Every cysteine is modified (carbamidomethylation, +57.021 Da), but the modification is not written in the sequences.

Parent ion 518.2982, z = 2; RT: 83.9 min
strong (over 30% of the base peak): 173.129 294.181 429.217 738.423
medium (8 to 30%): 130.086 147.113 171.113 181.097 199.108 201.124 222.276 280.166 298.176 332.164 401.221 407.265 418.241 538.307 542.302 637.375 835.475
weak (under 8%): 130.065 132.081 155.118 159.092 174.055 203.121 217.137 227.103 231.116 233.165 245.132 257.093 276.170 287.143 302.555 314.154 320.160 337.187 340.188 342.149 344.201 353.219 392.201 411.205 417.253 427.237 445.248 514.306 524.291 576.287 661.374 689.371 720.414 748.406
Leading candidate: SIPTVMIFK
Reliability: very high
Calculated monoisotopic mass: 1034.5834 Da
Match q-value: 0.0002
Source protein: Thioredoxin domain-containing protein (KK1_029442, A0A151S239)
Position in protein: 141-149
Organism: Cajanus cajan
Peak assignments:
y1-NH3	130.09
y1	147.11
int(PT-CO)	171.11
a2	173.13
int(PT-H2O)	181.10
int(PT)	199.11
b2	201.12
int(VM-CO)	203.12
int(MI-CO)	217.14
int(VM)	231.12
int(MI)	245.13
y2-H2O	276.17
b3-H2O	280.17
y2	294.18
b3	298.18
int(TVM-H2O)	314.15
int(TVM)	332.16
int(VMI)	344.20
int(MIF)	392.20
y3	407.27
y7^2	418.24
int(PTVM)	429.22
int(TVMI)	445.25
y4	538.31
int(PTVMI)	542.30
y5	637.38
int(PTVMIF)	689.37
y6-H2O	720.41
y6	738.42
y7	835.48

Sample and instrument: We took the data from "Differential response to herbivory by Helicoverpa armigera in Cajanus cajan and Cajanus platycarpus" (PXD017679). Sample origin: Cajanus cajan. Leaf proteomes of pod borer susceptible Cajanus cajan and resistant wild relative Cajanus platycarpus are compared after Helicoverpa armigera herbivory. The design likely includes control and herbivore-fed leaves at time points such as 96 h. Conditions of this sample: material: leaf. Enzyme: trypsin. Acquired on Q Exactive HF.